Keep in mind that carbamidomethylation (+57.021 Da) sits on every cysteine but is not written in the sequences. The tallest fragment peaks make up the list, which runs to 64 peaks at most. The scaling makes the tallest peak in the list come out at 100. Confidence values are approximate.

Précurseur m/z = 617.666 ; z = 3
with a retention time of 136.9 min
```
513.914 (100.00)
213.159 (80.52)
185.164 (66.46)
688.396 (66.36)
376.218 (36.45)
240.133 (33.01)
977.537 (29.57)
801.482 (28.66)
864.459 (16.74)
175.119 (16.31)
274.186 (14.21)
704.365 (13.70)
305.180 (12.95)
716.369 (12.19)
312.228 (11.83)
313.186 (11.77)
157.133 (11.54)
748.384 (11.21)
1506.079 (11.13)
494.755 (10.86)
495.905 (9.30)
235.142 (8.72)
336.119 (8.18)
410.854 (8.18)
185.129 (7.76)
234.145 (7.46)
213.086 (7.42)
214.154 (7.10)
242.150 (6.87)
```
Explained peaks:
y2 +SK	234.145
y3 +A	305.180
y4 +A	376.218
y8	688.396
y9 +L	801.482
b2 +VL	213.159
b3 +V	312.228
b7	748.384
a2	185.164
int(LA-CO)	157.133
int(LA)	185.129
int(LAG)	242.150
int(LAGA)	313.186
int(YGD)	336.119
Suggested sequence: VLVYGDTNSTLAGALAASK [probable]
Mods: none
Molecular formula: C81H135N21O28
Calculated monoisotopic mass: 1849.9785 Da
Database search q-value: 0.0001
Protein's organism: Pseudomonas aeruginosa
Measured neutral mass: 1849.976 Da
Order taken from the database: V1-L2, Y4-T7, N8-T10, A12-L15, S18-K19

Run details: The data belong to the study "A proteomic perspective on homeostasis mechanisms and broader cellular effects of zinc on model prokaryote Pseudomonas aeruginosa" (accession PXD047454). The sample derives from Pseudomonas aeruginosa PAO1. Sample conditions: material: cells; medium: M9 minimal medium; time: 16 h (mid-log phase). Proteins were proteolysed with trypsin. Instrument of acquisition: Q Exactive.